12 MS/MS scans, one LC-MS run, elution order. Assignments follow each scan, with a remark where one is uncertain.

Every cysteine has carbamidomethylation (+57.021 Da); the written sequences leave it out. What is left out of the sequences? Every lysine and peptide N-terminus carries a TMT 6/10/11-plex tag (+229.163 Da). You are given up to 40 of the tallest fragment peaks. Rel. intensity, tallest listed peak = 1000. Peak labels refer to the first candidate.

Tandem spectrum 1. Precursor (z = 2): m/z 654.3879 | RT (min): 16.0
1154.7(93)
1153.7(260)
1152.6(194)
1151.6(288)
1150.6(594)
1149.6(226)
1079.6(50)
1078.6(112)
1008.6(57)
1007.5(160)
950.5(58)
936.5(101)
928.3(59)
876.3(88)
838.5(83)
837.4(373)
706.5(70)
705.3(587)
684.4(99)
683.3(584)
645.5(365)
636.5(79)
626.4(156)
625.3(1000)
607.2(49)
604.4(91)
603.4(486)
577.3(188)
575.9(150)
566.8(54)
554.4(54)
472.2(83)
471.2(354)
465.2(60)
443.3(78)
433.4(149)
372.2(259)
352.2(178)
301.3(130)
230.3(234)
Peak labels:
y2 +GK	433.4
y4 +AV	603.4
y6 +PD(na)	837.4
y7 +V	936.5
y8 +A	1007.5
b1 +A	301.3
b2 +A	372.2
b3 +V	471.2
b5 +PD(na)	705.3
a3	443.3
precursor-H2O++	645.5
b3 isotope	472.2
y4 isotope	604.4
b5 isotope	706.5
y6 isotope	838.5
y8 isotope	1008.6
First choice: AAVPDAVGK with a sodium ion in place of a proton (+21.982 Da); the site is not settled
Probability correct: 0.90

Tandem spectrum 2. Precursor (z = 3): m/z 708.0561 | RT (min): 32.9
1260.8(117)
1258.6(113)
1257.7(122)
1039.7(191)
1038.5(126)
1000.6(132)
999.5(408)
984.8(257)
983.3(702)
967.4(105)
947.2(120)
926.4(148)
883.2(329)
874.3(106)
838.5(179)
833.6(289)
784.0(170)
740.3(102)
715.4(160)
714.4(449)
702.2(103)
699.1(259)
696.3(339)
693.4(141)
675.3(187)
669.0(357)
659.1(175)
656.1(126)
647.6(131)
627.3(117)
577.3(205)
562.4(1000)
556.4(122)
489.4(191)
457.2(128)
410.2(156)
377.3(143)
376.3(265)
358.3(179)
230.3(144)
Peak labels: -
First choice: unassigned

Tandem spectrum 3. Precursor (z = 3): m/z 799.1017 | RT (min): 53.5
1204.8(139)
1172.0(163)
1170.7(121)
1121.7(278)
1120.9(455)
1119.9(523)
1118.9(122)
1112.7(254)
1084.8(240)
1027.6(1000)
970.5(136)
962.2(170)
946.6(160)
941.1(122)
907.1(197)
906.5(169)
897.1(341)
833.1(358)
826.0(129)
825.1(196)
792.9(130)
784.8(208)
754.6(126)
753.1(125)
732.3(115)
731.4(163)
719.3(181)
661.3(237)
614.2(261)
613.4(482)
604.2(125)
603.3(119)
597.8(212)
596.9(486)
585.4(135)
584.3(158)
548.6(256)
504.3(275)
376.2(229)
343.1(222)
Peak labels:
y1 +K	376.2
y2 +Q	504.3
y3 +V	603.3
y4 +Q	731.4
y8++	613.4
y10++ +PD	719.3
y13++ +GPG	825.1
y14++ +Y	906.5
y15++ +Q	970.5
b1 +I	343.1
b3 +IQ	584.3
b9	1170.7
b10++ +E(na)	661.3
b13++ +TLE	833.1
b14++ +Q	897.1
b15++ +V	946.6
First choice: IIQYGPGPDETLEQVQK, carrying a sodium ion in place of a proton (+21.982 Da) at an undetermined site
Probability correct: 0.90

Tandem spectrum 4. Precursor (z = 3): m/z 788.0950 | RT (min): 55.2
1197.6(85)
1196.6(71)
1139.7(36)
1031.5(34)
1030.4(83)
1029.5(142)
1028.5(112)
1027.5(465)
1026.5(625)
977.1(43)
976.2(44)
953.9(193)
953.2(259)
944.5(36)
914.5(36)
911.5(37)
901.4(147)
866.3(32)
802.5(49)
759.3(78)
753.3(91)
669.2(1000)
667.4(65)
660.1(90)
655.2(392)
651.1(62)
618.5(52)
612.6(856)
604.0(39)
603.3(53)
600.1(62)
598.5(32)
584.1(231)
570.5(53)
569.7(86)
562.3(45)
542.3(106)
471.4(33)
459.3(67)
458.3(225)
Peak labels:
y4	458.3
y7 +SVD	759.3
y10 +PAV	1026.5
y11 +L	1139.7
y12 +G	1196.6
y13++ +H	667.4
b2 +QL	471.4
b3 +A	542.3
b6 +PFQ	914.5
b7 +D	1029.5
b8++ +H	584.1
b9++ +G	612.6
b12++ +LPA	753.3
b13++ +V	802.5
b16++ +SVD	953.2
b10-H2O++	660.1
b10++ or y19+++	669.2
y4 isotope	459.3
y10 isotope	1027.5
b7 isotope	1030.4
First choice: QLAPFQDHGLPAVSVDSPVR
Probability correct: 0.99
Modifications: only the fixed ones | Formula: C103[13C]4H169N28[15N]O31 | Backbone bonds with an ion: 10 of 19

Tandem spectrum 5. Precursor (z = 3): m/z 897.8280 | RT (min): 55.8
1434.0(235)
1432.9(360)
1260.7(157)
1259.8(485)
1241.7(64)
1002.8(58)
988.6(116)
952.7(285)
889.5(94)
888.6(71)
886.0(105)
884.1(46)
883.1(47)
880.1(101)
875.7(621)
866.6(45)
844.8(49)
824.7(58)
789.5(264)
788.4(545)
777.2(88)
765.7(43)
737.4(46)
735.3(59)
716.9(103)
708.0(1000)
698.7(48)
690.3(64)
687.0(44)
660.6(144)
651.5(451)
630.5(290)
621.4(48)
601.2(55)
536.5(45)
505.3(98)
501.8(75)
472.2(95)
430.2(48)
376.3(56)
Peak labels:
y1 +K	376.3
y2 +E	505.3
y5 +PSV	788.4
y6 +S	875.7
y7 +L	988.6
y10 +PSS	1259.8
y10++	630.5
y11++ +L	687.0
y12++ +T	737.4
b8	1002.8
b8++	501.8
b11++ +SET	660.6
b12 +L	1432.9
b12++	716.9
b13++ +P	765.7
b17++	952.7
y10-H2O	1241.7
b11-H2O++	651.5
b12-H2O++	708.0
y5 isotope	789.5
y10 isotope	1260.7
b12 isotope	1434.0
First choice: SLPSSTVTSETLPSSLSPSVEK
Probability correct: 0.90
Modifications: only the fixed ones | Formula: C111[13C]8H201N25[15N]2O42 | Backbone bonds with an ion: 10 of 21

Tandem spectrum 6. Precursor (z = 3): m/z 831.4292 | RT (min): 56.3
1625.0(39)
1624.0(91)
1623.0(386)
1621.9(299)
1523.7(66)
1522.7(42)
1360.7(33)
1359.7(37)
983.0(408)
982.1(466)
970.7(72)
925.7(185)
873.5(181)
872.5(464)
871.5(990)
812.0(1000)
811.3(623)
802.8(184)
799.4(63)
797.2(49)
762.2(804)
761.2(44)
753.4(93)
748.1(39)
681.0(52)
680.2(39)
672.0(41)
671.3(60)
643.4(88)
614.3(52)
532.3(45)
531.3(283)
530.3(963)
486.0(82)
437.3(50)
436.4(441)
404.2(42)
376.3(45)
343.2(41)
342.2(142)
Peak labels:
y1 +K	376.3
y3 +PG	530.3
y4 +L	643.4
y6 +PM	871.5
y6++	436.4
y7 +V	970.7
y7++	486.0
b2 +SS	404.2
b4 +PL	614.3
b6 +GQ	799.4
b11	1359.7
b11++	680.2
b12 +Y	1522.7
b12++	762.2
b13 +V	1621.9
b13++	811.3
b15++ +PM	925.7
b16++ +L	982.1
b13-H2O++ or b13-NH3++	802.8
y3 isotope	531.3
y6 isotope	872.5
b11 isotope	1360.7
First choice: SSPLGQNDN(deam)SEYVPMLPGK
Probability correct: 0.50
Close rivals: SSPLGQN(deam)DNSEYVPMLPGK [0.40]
The site of the modification is ambiguous.

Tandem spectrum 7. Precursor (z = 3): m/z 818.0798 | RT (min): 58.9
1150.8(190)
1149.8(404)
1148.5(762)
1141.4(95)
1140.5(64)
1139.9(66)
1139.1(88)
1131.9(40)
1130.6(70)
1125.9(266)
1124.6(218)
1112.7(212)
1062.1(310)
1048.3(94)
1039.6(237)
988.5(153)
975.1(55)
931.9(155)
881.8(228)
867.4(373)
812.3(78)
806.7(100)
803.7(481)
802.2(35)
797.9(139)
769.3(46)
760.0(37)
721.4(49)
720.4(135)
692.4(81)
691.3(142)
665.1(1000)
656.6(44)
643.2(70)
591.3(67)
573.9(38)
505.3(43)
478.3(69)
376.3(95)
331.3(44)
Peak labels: -
First choice: none found

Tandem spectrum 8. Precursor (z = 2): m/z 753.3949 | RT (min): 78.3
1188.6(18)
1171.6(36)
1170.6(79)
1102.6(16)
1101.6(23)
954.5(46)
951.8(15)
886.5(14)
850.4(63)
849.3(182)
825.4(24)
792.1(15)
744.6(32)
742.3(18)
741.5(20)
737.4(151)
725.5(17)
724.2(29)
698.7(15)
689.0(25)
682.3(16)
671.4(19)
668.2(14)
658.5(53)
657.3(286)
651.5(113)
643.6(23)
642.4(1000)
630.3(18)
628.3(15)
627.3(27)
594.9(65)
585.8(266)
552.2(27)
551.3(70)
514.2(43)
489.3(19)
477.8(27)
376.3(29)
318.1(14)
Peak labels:
y4	552.2
y7 +PAE	849.3
b5	657.3
b7 +PA	825.4
b8 +E	954.5
b9 +F	1101.6
b10 +S	1188.6
b6-NH3	737.4
b10-H2O	1170.6
precursor-H2O++	744.6
b5 isotope	658.5
y7 isotope	850.4
b9 isotope	1102.6
b10-H2O isotope	1171.6
First choice: AEAGVPAEFSIW
Probability correct: 0.90
Modifications: only the fixed ones | Formula: C68[13C]4H105N14[15N]O20 | Backbone bonds with an ion: 5 of 11

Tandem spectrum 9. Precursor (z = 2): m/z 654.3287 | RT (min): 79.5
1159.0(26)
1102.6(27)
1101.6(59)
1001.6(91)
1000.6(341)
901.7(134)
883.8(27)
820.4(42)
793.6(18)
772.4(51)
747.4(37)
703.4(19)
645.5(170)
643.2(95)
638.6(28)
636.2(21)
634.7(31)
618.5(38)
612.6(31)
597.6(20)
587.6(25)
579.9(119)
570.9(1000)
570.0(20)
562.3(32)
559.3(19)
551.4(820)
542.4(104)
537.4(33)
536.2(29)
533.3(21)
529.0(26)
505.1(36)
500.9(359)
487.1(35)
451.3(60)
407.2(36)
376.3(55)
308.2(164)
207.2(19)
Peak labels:
y2 +GM	207.2
y3 +T	308.2
y4 +V	407.2
y5 +E	536.2
b3 +NWI	643.2
b4 +E	772.4
b5 +E	901.7
b6 +V	1000.6
b7 +T	1101.6
precursor-H2O++	645.5
b6 isotope	1001.6
b7 isotope	1102.6
First choice: NWIEEVTGM
Probability correct: 0.99
Modifications: only the fixed ones | Formula: C55[13C]4H91N12[15N]O18S | Backbone bonds with an ion: 5 of 8

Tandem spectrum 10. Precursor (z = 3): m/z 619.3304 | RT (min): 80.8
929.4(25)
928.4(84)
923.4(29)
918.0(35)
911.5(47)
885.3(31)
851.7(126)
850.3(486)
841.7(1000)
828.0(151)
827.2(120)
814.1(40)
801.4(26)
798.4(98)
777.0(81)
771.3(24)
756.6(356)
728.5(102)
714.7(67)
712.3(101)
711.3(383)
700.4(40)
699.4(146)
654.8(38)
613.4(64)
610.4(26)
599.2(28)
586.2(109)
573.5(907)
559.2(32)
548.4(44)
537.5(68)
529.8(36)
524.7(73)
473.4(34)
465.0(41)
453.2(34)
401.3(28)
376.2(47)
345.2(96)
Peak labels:
y3 +PER	401.3
y4 +F	548.4
y5 +Y	711.3
y7++ +PD(na)	473.4
y8++ +L	529.8
y12++	756.6
b1 +D	345.2
b3 +LQ	586.2
b4 +L	699.4
b5 +V	798.4
b6 +L	911.5
b8++ +PD(na)	573.5
b9++ +Y	654.8
b10++ +F	728.5
b11++ +P	777.0
b12++ +E	841.7
y7-NH3	928.4
b4 isotope	700.4
y5 isotope	712.3
y7-NH3 isotope	929.4
First choice: DLQLVLPDYFPER + a sodium ion in place of a proton (+21.982 Da) (site open)
Probability correct: 0.90

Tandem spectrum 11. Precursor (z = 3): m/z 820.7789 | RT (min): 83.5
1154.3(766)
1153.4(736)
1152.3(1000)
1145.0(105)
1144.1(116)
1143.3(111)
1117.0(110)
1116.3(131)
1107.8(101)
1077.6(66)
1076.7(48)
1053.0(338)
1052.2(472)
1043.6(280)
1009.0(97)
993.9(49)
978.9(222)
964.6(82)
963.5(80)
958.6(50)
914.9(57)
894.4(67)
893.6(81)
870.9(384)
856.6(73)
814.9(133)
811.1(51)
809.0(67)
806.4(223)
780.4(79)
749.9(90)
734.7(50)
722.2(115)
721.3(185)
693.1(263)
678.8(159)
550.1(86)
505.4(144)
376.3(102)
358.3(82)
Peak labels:
y1 +K	376.3
y2 +E	505.4
y4 +SE	721.3
y6 +LE	963.5
y7 +I	1076.7
y9++ +QE(na)	678.8
y10++ +L	734.7
y13++ +FLV	914.9
y15++ +TS	1009.0
y16++ +S	1052.2
b5	780.4
b6 +L	893.6
b10++	693.1
b11++ +I	749.9
b12++ +L	806.4
b13++ +E	870.9
b15++ +SE	978.9
a7	964.6
b1 or y1-H2O	358.3
precursor-H2O+++	814.9
First choice: QSTSFLVLQEILESEEK + a sodium ion in place of a proton (+21.982 Da) (site open)
Probability correct: 0.90

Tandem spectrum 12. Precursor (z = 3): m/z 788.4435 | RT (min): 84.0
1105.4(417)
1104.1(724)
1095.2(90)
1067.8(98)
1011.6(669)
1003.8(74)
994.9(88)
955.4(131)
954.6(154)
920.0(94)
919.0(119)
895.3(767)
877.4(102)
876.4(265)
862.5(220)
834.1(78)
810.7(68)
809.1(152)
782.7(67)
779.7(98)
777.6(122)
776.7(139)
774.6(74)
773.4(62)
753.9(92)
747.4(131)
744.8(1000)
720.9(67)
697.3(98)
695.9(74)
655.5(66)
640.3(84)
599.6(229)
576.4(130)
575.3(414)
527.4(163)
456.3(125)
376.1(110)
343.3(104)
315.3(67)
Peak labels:
y1 +K	376.1
y3 +AQ	575.3
y5 +GD	747.4
y9++	599.6
y11++ +NE	720.9
y13++ +LI	834.1
y14++ +G	862.5
y15++ +I	919.0
y16++ +A	954.6
b1 +I	343.3
b2 +L	456.3
b3 +A	527.4
b4 +I	640.3
b5 +G	697.3
b6 +L	810.7
b13++	809.1
b15++ +GD	895.3
b17++ +AQ	994.9
a1	315.3
y3 isotope	576.4
First choice: ILAIGLINEALDEGDAQK + a sodium ion in place of a proton (+21.982 Da) (site open)
Probability correct: 0.90

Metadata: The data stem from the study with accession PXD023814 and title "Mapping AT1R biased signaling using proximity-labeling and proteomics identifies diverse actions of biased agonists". The sample under study is from Homo sapiens. The sample: material: cells (streptavidin-enriched proximity-labeled proteins); genotype: doxycycline-inducible AT1R-APEX overexpression; extract: biotin-streptavidin enrichment; method: TMT multiplexed labeling, Orbitrap. Digestion of the proteins employed trypsin. Fragmentation was done with CID. Expect fragment mass errors of up to 0.5 m/z.